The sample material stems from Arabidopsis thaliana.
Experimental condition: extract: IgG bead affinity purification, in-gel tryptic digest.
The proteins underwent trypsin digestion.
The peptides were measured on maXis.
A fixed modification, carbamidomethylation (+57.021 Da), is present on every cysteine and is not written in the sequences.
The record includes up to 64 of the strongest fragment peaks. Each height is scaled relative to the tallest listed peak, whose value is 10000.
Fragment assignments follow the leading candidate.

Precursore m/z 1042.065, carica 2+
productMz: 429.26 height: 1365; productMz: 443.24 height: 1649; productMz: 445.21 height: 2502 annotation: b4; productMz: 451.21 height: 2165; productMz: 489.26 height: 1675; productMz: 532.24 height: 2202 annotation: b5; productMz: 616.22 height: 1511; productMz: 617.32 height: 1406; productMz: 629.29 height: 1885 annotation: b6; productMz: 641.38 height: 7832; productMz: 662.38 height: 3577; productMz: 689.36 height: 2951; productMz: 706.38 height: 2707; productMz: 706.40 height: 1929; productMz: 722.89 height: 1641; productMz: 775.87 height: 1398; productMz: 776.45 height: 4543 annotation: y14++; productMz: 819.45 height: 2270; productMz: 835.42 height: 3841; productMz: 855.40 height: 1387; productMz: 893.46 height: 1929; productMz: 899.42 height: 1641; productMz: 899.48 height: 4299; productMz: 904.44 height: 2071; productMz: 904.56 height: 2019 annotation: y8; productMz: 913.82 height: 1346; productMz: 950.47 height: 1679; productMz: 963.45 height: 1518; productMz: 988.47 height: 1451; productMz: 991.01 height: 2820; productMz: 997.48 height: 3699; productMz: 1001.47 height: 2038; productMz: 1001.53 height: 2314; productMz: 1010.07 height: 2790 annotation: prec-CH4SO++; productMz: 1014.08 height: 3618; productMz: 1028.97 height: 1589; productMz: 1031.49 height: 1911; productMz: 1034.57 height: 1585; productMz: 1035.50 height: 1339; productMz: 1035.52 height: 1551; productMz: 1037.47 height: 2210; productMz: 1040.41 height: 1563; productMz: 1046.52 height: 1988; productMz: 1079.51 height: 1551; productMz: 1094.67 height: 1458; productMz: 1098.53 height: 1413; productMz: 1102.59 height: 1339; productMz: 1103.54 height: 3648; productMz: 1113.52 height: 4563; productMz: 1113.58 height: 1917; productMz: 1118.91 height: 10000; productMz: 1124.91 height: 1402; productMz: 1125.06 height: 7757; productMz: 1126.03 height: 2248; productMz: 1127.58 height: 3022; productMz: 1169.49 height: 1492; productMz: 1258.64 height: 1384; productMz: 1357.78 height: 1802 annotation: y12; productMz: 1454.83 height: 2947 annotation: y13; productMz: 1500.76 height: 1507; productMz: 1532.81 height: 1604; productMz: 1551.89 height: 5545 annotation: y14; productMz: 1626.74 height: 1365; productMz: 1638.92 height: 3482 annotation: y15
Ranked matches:
1) PSLM(ox)SPPPVQEGGLLLYLR, 0.85
Modified residues: oxidation on M4
Formula: C95H155N23O27S
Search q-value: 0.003
Precursor neutral mass: 2082.115 Da
Residues the ladder does not order: P1-M4, P8-E11, G12-R19